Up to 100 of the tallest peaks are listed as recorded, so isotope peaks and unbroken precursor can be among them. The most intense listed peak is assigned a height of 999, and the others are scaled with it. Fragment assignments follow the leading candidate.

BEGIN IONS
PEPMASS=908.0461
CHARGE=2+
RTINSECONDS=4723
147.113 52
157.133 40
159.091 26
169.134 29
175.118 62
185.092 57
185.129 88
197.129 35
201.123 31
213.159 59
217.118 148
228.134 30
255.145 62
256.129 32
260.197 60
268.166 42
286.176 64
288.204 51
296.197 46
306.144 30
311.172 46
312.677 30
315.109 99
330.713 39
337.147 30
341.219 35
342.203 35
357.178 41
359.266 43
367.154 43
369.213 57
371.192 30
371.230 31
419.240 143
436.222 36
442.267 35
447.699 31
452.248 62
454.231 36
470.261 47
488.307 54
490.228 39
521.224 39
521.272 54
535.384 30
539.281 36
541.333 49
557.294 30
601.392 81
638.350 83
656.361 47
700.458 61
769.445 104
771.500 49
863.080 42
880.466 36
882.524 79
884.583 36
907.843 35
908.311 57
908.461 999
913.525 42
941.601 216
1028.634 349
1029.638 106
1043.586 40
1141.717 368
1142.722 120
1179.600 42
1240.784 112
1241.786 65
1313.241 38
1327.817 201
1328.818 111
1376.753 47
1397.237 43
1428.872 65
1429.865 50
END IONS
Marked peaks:
147.113 → y1 +K
260.197 → y2 +I
359.266 → y3 +V
488.307 → y4 +E
601.392 → y5 +L
700.458 → y6 +V
771.500 → y7 +A
884.583 → y8 +L
941.601 → y9 +G
1028.634 → y10 +S
1141.717 → y11 +L
1240.784 → y12 +V
1327.817 → y13 +S
1428.872 → y14 +T
185.129 → b2 +IA
286.176 → b3 +T
268.166 → b3-H2O
369.213 → b4-H2O
470.261 → b5-H2O
557.294 → b6-H2O
656.361 → b7-H2O
769.445 → b8-H2O
157.133 → a2
201.123 → internal LS
213.159 → internal VL
341.219 → internal GLAV
342.203 → internal VLE
371.230 → internal LSGL
1029.638 → y10 iso1
1142.722 → y11 iso1
1241.786 → y12 iso1
1328.818 → y13 iso1
1429.865 → y14 iso1
Proposed peptide: IATTTSVLSGLAVLEVIK, probability 0.99
Modifications: none
Chemical formula: C82H147N19O26
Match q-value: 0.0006
Protein match: E1 ubiquitin-activating enzyme (Uba1, Q8T0L3)
Location: 1033-1050
Protein's organism: Drosophila melanogaster
Measured neutral mass: 1814.078 Da
Termini: one end was not made by the enzyme

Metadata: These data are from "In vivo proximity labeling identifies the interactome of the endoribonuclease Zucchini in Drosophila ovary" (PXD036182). The sample was taken from Drosophila melanogaster. Conditions of this sample: material: ovary; extract: streptavidin-enriched biotinylated peptides. Protease used: trypsin. The mass spectrometer used was Orbitrap Eclipse, with HCD as the fragmentation method.